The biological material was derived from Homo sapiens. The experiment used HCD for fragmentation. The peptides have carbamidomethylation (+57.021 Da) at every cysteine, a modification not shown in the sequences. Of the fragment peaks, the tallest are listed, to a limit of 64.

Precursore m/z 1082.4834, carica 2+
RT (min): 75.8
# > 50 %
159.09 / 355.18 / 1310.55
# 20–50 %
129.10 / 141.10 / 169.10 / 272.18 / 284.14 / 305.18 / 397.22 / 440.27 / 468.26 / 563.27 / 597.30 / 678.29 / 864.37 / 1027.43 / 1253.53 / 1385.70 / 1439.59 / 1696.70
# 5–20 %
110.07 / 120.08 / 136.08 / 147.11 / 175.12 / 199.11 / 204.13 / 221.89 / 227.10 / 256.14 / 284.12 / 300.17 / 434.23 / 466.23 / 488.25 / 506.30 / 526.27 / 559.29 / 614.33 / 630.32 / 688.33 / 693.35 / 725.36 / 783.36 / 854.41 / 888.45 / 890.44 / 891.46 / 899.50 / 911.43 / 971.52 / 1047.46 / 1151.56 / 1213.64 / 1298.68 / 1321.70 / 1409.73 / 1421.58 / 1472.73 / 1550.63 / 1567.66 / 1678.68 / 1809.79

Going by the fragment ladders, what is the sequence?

Precursor (2+) at m/z 1082.4834: neutral mass 2162.952 Da.

y ladder as read from the C-terminus, with water plus a proton (19.018) as the base:
y1 147.11: +128.09 = K
y2 204.13: +57.02 = G
y3 305.18: +101.05 = T
y4 434.23: +129.05 = E
y5 563.27: +129.04 = E
y6 678.29: +115.02 = D
y7 864.37: +186.08 = W
y8 1027.43: +163.06 = Y
y10 1253.53: +226.10 = tentatively E + P, order unknown
y11 1310.55: +57.02 = G
y12 1439.59: +129.04 = E
y13 1567.66: +128.07 = Q
y14 1696.70: +129.04 = E
y15 1809.79: +113.09 = L/I
Taking the last y ion from MH+ leaves 354.17 = a stretch that the mass alone does not identify

b series (read from the N-terminus; start 1.007, a proton):
b2 169.10: +168.09 = tentatively A + P, order unknown
b3 355.18: +186.08 = W
b4 468.26: +113.08 = L/I
b5 597.30: +129.04 = E
b6 725.36: +128.06 = Q
b7 854.41: +129.05 = E
b8 911.43: +57.02 = G

These singly charged ions give only part of the sequence: (168.09 Da)WLEQEG(226.10 Da)YWDEETGK. Read L as L or I.

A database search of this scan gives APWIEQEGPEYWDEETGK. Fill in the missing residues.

AP weighs 168.090, for the gap of 168.09.
PE weighs 226.095, for the gap of 226.10.
Whole peptide: calculated 2162.943 Da, measured 2162.952.

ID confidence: 0.99
What each peak is: y1 147.11, y2 204.13, y3 305.18, y4 434.23, y5 563.27, y6 678.29, y7 864.37, y8 1027.43, y10 1253.53, y11 1310.55, y12 1439.59, y13 1567.66, y14 1696.70, y15 1809.79, b2 169.10, b3 355.18, b4 468.26, b5 597.30, b6 725.36, b7 854.41, b8 911.43, y1-H2O 129.10, y12-H2O 1421.58, y13-NH3 1550.63, y14-H2O 1678.68, a2 141.10, a4 440.27, internal PE-CO 199.11, internal PE 227.10, internal PW-CO 256.14, internal WI-CO 272.18, internal EGP 284.12, internal PW 284.14, internal WI 300.17, internal PWI 397.22, internal PWIE 526.27, internal PWIEQE 783.36, imm. Y 136.08, imm. W 159.09